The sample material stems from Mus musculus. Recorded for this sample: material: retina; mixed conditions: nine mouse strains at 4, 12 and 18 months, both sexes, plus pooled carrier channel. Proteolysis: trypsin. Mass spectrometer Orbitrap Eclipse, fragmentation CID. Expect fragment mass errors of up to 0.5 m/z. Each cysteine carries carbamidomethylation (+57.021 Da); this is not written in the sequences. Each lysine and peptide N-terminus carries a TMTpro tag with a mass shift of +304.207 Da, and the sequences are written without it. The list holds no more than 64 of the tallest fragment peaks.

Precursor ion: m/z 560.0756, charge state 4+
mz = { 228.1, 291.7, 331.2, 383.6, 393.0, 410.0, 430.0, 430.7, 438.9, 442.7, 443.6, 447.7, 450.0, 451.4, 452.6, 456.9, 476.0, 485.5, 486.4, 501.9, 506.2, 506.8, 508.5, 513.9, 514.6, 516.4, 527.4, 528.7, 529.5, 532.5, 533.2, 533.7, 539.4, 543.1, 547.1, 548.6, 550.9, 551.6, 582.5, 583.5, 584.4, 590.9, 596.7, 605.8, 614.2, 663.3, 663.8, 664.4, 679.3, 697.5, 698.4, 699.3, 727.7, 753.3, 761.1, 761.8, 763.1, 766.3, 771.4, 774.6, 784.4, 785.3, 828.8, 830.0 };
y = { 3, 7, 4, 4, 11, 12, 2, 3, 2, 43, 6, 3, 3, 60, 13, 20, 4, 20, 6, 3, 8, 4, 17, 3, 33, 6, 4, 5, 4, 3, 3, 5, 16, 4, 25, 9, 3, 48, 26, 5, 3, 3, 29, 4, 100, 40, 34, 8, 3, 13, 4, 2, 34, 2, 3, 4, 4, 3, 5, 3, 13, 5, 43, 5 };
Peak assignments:
y1	451.4
y2	582.5
y3	697.5
y4	784.4
y4²⁺	393.0
y5²⁺	456.9
y6²⁺	506.2
b2²⁺	442.7
b6²⁺	614.2
b7²⁺	663.3
b8²⁺	727.7
b10²⁺	828.8
y7-H2O²⁺	547.1
y2 13C	583.5
y3 13C	698.4
y4 13C	785.3
Suggested sequence: KFGDAVVQSDMK, probability 99%
Chemical formula: C81[13C]21H168N18[15N]6O28S; Calculated mass: 2236.2707 Da; Matched intensity: 54%; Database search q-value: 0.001; Precursor neutral mass: 2236.273 Da; Stretches of unproven order: K1-F2, G3-V6